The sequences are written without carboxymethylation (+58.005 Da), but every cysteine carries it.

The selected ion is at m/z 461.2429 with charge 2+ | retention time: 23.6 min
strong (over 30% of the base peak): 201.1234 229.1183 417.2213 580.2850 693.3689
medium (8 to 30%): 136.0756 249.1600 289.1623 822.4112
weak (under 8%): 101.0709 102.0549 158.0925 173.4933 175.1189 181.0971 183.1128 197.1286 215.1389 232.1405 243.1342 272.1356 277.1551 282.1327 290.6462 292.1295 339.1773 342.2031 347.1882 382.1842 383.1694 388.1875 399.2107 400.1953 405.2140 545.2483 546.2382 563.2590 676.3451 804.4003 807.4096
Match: VEIYQGGR
ID confidence: 99%
Other candidates: none close
Modifications: none
Precursor error: -0.4 ppm
Bond coverage: 7 of 7
Neutral mass: 920.471 Da
Peak labels: 101.07 imm(Q); 102.05 imm(E); 136.08 imm(Y); 158.09 y1-17; 175.12 y1; 201.12 a2; 215.14 int. EI-28; 229.12 b2; 232.14 y2; 243.13 int. EI; 249.16 int. IY-28; 272.14 y3-17; 277.16 int. IY; 282.13 y5-17^2+; 289.16 y3; 290.65 y5^2+; 292.13 int. YQ; 342.20 b3; 347.19 y6^2+; 399.21 y4-18; 400.20 y4-17; 405.21 int. IYQ; 417.22 y4; 563.26 y5-17; 580.29 y5; 676.35 y6-17; 693.37 y6; 804.40 y7-18; 822.41 y7

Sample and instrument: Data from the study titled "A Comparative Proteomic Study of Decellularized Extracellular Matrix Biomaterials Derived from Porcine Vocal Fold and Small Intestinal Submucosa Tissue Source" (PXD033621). This one is from Sus scrofa. Recorded for this sample: material: vocal fold; treatment: native (not decellularized). Peptides were generated by digestion with trypsin. MS/MS acquired on Orbitrap Fusion.